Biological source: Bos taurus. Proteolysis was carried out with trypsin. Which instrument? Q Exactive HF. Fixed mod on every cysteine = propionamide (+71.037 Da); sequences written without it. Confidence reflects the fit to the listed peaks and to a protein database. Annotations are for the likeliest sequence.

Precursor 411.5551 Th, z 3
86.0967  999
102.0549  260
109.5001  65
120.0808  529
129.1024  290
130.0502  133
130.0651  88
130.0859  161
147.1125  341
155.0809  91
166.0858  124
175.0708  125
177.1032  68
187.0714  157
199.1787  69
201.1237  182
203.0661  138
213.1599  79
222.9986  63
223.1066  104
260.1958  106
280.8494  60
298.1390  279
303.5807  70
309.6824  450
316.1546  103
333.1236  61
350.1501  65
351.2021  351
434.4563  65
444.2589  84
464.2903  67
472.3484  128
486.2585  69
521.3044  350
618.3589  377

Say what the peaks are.
Imm-L/I (86.0967), Imm-E (102.0549), Imm-F (120.0808), y(1)-H2O (129.1024), y(1)-NH3 (130.0859), y(1) (147.1125), internal PG (155.0809), a(2) (175.0708), internal GE (187.0714), internal SL (201.1237), b(2) (203.0661), b(3)-H2O (298.1390), y(6) 2+ (309.6824), b(3) (316.1546), y(3) (351.2021), y(4) (464.2903), b(5) (486.2585), y(5) (521.3044), y(6) (618.3589)

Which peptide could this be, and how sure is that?
DSLLGEPGLGFK (prob. 0.99)

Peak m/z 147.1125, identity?
The identity of the m/z 147.1125 peak is y(1): the last residue (K), charge 1+.

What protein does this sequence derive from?
Short-chain specific acyl-CoA dehydrogenase, mitochondrial (ACADS, Q3ZBF6), residues 251 to 262.

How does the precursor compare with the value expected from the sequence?
Calculated m/z 411.5556 implies an error of -1.1 ppm.

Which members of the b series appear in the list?
b2, b3 and b5.